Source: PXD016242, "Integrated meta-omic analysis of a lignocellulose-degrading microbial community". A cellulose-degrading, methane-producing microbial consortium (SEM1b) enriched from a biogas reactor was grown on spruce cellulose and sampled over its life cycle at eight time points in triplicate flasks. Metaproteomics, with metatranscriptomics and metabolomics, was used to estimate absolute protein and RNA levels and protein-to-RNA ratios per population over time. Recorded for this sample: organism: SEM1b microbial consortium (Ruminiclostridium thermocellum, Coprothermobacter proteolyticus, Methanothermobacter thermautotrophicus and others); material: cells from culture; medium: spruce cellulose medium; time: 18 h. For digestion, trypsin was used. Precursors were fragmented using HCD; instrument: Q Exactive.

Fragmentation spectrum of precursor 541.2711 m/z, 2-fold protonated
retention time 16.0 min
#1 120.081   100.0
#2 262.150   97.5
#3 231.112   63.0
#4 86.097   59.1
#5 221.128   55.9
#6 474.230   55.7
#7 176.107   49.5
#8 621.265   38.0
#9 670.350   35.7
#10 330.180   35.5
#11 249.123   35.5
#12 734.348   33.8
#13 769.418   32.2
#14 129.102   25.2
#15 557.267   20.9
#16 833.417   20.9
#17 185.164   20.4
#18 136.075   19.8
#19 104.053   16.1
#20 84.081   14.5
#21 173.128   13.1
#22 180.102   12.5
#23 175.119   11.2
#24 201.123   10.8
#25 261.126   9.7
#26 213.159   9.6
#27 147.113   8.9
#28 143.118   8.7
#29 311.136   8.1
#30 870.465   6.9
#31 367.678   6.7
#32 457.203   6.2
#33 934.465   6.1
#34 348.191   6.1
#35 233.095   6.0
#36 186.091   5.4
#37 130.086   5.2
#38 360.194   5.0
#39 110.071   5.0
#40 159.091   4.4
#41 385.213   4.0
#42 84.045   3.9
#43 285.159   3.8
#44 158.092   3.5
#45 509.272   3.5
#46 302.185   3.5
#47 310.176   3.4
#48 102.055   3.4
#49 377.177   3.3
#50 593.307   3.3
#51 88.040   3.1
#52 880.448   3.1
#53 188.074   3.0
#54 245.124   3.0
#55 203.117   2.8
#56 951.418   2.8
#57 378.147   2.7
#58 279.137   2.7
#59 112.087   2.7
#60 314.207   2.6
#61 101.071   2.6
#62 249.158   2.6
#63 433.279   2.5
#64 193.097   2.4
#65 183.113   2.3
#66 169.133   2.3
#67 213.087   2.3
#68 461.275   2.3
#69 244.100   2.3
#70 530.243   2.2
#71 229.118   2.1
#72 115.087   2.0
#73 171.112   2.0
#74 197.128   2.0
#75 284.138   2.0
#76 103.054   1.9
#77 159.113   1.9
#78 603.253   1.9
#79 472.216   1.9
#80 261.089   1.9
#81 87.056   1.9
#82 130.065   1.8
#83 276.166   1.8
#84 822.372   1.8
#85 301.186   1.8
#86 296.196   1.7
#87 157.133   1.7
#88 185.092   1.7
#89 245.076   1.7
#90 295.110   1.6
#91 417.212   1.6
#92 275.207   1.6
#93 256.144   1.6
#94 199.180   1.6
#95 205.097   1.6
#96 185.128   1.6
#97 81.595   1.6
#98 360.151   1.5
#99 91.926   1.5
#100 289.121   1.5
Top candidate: FTVIM(ox)PDSR (99%)
Modifications: oxidation on M5
Theoretical neutral mass: 1080.5274 Da
Mass error: +0.2 ppm
Intensity explained: 77%
Bonds covered: 8 of 8
Protein: ABC-type uncharacterized transport system (Cthe_2708, A3DIX8)
Protein positions: 318-326
Measured neutral mass: 1080.528 Da
Order taken from the database: none
Fragment annotation: 86.097: Imm-L/I, 88.040: Imm-D, 104.053: Imm-M, 112.087: Imm-R-17, 120.081: Imm-F, 158.092: y1-17, 173.128: int(TV-28), 175.119: y1, 183.113: int(TV-18), 185.092: int(PD-28), 185.164: int(VI-28), 201.123: int(TV), 213.087: int(PD), 213.159: int(VI), 221.128: a2, 231.112: b2-18, 245.124: y2-17, 249.123: b2, 261.126: int(IM(ox)), 262.150: y2, 279.137: y5-64^2+, 296.196: int(TVI-18), 311.136: y5^2+, 314.207: int(TVI), 330.180: b3-18, 348.191: b3, 360.151: y3-17, 360.194: int(VIM(ox)), 367.678: y6^2+, 377.177: y3, 385.213: y7-64^2+, 417.212: y7^2+, 433.279: a4, 457.203: y4-17, 461.275: b4, 474.230: y4, 509.272: precursor-64^2+, 557.267: y5-64, 603.253: y5-18, 621.265: y5, 670.350: y6-64, 734.348: y6, 769.418: y7-64, 833.417: y7, 870.465: y8-64, 934.465: y8